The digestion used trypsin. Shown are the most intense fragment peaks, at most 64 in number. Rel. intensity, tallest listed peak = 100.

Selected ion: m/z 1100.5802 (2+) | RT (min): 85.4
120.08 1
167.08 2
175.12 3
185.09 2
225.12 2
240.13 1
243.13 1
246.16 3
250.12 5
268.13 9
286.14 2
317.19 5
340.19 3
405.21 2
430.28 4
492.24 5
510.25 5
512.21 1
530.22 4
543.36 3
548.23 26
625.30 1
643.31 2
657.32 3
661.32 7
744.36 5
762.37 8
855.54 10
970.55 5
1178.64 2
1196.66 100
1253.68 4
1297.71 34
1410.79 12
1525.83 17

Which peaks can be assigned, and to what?
ion	m/z
imm(F)	120.08
internal-PS-H2O	167.08
y1+	175.12
internal-PS	185.09
b2-H2O+	225.12
b2+	243.13
y2+	246.16
internal-PST-H2O	268.13
internal-PST	286.14
y3+	317.19
b3+	340.19
y4+	430.28
b5-H2O+	510.25
y5+	543.36
internal-PSTFD	548.23
b6-H2O+	657.32
internal-PSTFDL	661.32
y8+	855.54
y11+	1196.66
y12+	1297.71
y13+	1410.79
y14+	1525.83

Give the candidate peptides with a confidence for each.
[Acetyl]-SLPSTFDLTPEDAQLLLAAR
Confidence: 99%
Lower-ranked matches: none in contention

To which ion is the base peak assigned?
It is y11+ at m/z 1196.66: the last 11 residues (PEDAQLLLAAR), charge 1+.